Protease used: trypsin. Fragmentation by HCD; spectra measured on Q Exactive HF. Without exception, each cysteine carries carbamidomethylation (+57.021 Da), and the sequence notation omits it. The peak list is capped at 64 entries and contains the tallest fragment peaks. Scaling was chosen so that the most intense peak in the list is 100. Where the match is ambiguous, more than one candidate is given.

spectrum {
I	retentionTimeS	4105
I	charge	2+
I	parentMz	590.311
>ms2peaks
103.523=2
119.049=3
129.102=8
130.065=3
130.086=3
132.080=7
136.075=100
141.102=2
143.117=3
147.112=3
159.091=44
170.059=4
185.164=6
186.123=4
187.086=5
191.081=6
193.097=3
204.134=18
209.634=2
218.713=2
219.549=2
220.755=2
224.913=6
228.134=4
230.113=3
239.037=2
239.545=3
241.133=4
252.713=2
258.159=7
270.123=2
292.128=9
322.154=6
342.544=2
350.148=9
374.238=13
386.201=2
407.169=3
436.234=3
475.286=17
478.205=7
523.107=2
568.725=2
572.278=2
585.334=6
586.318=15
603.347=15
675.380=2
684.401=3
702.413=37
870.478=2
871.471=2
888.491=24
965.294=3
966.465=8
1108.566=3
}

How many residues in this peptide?
11 residues long.

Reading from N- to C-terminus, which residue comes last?
Lysine (K).

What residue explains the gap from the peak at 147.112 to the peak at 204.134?
The step is 57.022; glycine (G) has residue mass 57.021 and matches it.

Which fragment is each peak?
y1-H2O	129.102
y1-NH3	130.086
imm Y	136.075
y1	147.112
imm W	159.091
y2-H2O	186.123
y2	204.134
int VQ	228.134
int QT	230.113
b3	292.128
int YW-CO	322.154
int YW	350.148
y4	374.238
int VQTG	386.201
int GYW	407.169
y8-NH3++	436.234
y5	475.286
b4	478.205
y6-H2O	585.334
y6-NH3	586.318
y6	603.347
y7-H2O	684.401
y7	702.413
y8-H2O	870.478
y8-NH3	871.471
y8	888.491
y10	1108.566

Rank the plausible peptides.
AGYWVQTGIGK (prob. 99%)